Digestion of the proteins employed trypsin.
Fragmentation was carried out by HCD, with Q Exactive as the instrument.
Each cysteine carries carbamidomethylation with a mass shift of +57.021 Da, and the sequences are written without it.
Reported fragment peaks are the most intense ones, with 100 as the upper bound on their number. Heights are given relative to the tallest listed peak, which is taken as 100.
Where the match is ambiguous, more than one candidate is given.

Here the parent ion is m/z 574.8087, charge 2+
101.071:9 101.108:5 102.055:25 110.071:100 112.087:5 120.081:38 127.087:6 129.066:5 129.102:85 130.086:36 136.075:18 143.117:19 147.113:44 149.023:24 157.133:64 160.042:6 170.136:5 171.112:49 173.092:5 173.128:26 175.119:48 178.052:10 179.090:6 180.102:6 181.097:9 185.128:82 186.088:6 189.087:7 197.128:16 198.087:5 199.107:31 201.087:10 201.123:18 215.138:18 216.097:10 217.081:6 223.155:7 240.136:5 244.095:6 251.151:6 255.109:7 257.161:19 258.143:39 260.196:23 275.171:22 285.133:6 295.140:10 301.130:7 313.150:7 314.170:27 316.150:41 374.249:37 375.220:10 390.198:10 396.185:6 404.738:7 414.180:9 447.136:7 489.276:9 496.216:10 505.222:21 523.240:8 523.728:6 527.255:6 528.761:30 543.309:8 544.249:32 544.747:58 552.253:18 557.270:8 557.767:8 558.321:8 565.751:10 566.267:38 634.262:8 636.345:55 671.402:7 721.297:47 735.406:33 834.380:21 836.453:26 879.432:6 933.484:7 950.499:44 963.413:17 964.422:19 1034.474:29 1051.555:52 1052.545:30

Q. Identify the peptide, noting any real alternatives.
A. PTNTVFDAKR
How sure: 99%

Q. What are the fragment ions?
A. y5+ = 636.345, y9+ = 1051.555, a2+ = 171.112, y1+ = 175.119, y8+ = 950.499, F immonium = 120.081, y3+ = 374.249, y6+ = 735.406, b2+ = 199.107, y7+ = 836.453, b3-H2O+ = 295.140, b2-H2O+ = 181.097, y4+ = 489.276, y8-NH3+ = 933.484, b3+ = 313.150, b4-H2O+ = 396.185, R-NH3 immonium = 112.087, K immonium = 101.108